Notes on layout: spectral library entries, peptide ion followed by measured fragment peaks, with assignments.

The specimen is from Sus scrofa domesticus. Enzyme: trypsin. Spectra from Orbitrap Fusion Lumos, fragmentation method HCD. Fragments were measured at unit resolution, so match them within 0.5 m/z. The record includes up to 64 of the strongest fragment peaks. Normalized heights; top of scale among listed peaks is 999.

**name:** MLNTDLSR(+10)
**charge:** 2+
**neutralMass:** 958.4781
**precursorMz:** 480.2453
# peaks
104.11 ... 224
110.04 ... 45
120.15 ... 133
130.13 ... 100
136.06 ... 127
137.07 ... 69
143.04 ... 56
147.10 ... 40
154.97 ... 46
157.07 ... 43
159.14 ... 43
171.07 ... 60
172.13 ... 176
185.10 ... 128 y1
187.12 ... 58
188.04 ... 49
191.07 ... 43
199.27 ... 63
212.06 ... 82
217.13 ... 746 a2
218.12 ... 89
219.17 ... 45
229.81 ... 53
235.17 ... 140
236.14 ... 67
245.11 ... 223 b2
263.14 ... 55
272.12 ... 55 y2
284.12 ... 44
342.31 ... 97
349.50 ... 92
359.20 ... 69 b3
364.01 ... 50
385.24 ... 145 y3
394.86 ... 49
398.22 ... 64
401.56 ... 48
423.41 ... 75
458.17 ... 71
459.15 ... 90
462.33 ... 72
471.09 ... 65
478.10 ... 48
496.10 ... 50
500.16 ... 63 y4
507.12 ... 64
586.11 ... 130
587.27 ... 74
601.20 ... 181 y5
668.29 ... 41
683.21 ... 108
684.13 ... 38
695.43 ... 74
696.37 ... 180
697.24 ... 130
698.27 ... 193 y6-NH3
699.40 ... 52 y6-NH3 iso1
714.12 ... 66
715.21 ... 999 y6
716.35 ... 311 y6 iso1
717.24 ... 44
811.22 ... 51
828.26 ... 146 y7
829.26 ... 40 y7 iso1
Confidence in the match: near certain